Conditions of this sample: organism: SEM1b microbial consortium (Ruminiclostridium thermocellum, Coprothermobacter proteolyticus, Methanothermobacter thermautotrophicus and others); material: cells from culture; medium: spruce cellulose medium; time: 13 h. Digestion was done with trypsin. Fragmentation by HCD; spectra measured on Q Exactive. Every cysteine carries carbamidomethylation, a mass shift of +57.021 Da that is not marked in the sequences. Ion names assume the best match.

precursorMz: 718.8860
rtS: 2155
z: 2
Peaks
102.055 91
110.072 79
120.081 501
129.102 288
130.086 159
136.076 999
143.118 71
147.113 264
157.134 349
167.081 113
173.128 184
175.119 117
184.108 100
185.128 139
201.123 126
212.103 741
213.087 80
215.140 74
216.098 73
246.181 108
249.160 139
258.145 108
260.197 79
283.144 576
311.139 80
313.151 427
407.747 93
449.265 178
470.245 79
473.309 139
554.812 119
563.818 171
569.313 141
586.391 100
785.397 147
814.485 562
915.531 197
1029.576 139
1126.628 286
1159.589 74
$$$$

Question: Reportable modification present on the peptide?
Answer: No modification to report.

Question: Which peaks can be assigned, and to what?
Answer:
120.08	immonium F
129.10	y1-H2O
130.09	y1-NH3
136.08	immonium Y
147.11	y1
184.11	internal PN-CO
212.10	internal PN
216.10	internal NT
246.18	y2
283.14	a2
311.14	b2
313.15	internal PNT
407.75	y8²⁺
449.27	y9-H2O²⁺
470.25	internal PMLGA
473.31	y5
554.81	y11-H2O²⁺
563.82	y11²⁺
569.31	internal PMLGAV
586.39	y6
814.49	y8
915.53	y9
1029.58	y10
1126.63	y11

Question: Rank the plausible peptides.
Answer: YFPNTPMLGAVVK
Certainty: 99%
Alternatives: none

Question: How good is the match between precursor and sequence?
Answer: Taking 718.8840 as the calculated m/z, the error equals +2.8 ppm.